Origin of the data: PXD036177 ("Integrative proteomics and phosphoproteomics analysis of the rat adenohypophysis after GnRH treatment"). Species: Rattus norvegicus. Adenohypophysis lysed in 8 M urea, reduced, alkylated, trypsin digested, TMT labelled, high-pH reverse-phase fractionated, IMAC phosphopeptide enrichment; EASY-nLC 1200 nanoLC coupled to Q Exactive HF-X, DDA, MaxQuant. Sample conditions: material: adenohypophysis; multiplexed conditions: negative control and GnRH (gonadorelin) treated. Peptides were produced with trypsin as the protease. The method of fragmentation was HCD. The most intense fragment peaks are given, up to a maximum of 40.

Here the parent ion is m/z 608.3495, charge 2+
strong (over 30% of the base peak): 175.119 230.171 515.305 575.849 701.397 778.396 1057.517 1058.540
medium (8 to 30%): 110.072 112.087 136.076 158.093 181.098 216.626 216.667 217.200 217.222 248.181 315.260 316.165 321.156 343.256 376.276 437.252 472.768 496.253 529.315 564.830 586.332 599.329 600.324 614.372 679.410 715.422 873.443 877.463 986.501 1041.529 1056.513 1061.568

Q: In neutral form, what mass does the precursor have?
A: (m/z − 1.00728) × 2 = 1214.684 Da.

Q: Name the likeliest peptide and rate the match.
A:
* (tmt)-LGDVTPASAR: confident, 99%

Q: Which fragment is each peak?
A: y1 175.119; y7 701.397; y9 873.443; b1 343.256; b3 515.305; b4 614.372; b5 715.422; y1-NH3 158.093; y3-NH3 316.165; a1 315.260; imm R-NH3 112.087; intact tag 230.171

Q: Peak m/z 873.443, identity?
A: What appears at m/z 873.443 is y9, namely the last 9 residues (GDVTPASAR), charge 1+.

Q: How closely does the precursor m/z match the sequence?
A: The computed m/z is 608.3484; the error is therefore +1.9 ppm.

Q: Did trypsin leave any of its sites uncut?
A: Missed sites: 0.

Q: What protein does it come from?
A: Treacher Collins Franceschetti syndrome 1, homolog (Predicted), isoform CRA_a (Tcof1_predicted, A6IXE0), residues 240 to 249; it is shared, with other genes numbering 1.